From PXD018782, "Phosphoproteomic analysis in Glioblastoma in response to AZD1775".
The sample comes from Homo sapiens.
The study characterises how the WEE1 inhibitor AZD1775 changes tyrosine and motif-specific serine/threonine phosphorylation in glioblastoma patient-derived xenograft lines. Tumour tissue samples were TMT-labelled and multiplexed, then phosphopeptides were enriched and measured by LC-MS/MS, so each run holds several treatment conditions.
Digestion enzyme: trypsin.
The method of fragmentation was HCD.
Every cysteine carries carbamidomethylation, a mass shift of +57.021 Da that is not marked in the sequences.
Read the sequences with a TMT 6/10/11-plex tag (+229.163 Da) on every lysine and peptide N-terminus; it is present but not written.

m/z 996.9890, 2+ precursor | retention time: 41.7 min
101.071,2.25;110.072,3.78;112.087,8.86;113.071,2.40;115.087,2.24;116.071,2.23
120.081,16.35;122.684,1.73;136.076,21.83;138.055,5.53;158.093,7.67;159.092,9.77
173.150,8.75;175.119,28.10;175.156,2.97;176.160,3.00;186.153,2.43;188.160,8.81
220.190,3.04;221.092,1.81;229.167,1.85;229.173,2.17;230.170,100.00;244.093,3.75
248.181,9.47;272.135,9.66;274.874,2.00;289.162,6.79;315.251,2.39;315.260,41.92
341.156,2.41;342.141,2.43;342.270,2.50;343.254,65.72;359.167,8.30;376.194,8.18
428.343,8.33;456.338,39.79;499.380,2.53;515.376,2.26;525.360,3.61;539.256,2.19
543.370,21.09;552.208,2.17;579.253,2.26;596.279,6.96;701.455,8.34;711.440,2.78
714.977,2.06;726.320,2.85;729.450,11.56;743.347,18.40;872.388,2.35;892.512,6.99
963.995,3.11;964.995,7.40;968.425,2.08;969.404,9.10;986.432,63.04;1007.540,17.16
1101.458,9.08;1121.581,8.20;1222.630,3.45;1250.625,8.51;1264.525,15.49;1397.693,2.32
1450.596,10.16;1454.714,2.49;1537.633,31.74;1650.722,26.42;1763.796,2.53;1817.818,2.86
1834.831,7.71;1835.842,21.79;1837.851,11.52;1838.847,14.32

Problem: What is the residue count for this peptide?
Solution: It has 14 residues.

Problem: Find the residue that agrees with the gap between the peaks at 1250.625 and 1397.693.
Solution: A gap of 147.068 fits phenylalanine (F), residue mass 147.068.

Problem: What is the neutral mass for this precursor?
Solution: 1991.963 Da, which is the difference m/z − 1.00728 multiplied by 2.

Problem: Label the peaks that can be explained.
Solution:
230.170: intact tag
343.254: b1
986.432: y8
315.260: a1
456.338: b2
1537.633: y12
175.119: y1
1650.722: y13
136.076: imm Y
543.370: b3
743.347: y6
1007.540: b6
120.081: imm F
1264.525: y10
729.450: b4
1450.596: y11
159.092: imm W
272.135: y2-NH3
969.404: y8-NH3
1101.458: y9
112.087: imm R-NH3
1250.625: b8
701.455: a4
428.343: a2
359.167: y3-NH3
1121.581: b7
376.194: y3
158.093: y1-NH3
892.512: b5
596.279: y5
289.162: y2
244.093: internal-NE
525.360: b3-H2O
1222.630: a8
726.320: y6-NH3
711.440: b4-H2O
1454.714: b10
872.388: y7
1397.693: b9
515.376: a3
579.253: y5-NH3
539.256: y4
552.208: internal-SWYD
968.425: y8-H2O
221.092: internal-GY

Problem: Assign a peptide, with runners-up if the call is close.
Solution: LISWYDNEFGYSNR - 0.99

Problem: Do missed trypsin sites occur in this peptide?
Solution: No.

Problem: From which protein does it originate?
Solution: Glyceraldehyde-3-phosphate dehydrogenase (GAPDH, P04406), residues 310 to 323.

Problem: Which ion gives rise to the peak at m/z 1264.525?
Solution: The peak at m/z 1264.525 is the ion y10, which here means the last 10 residues (YDNEFGYSNR), charge 1+.